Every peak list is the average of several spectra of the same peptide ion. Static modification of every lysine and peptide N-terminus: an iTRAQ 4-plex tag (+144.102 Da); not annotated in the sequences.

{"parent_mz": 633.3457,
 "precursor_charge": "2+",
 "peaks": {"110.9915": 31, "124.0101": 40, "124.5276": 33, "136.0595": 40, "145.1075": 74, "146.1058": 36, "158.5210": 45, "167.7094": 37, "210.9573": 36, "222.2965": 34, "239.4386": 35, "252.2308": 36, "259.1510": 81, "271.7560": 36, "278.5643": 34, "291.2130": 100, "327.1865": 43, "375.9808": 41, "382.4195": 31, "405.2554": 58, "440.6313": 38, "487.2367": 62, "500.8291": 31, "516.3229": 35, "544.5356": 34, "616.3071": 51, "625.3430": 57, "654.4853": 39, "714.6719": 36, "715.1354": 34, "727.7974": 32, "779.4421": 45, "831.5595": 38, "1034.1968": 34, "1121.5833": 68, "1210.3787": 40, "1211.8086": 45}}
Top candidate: NNNFLNNK (confident, 99%)
Intensity explained: 26%
Fragment matches:
291.2130  y1
259.1510  b1
145.1075  tag ion
487.2367  b3
405.2554  y2
779.4421  y5

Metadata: organism=Plasmodium falciparum. Fragmentation was done with HCD.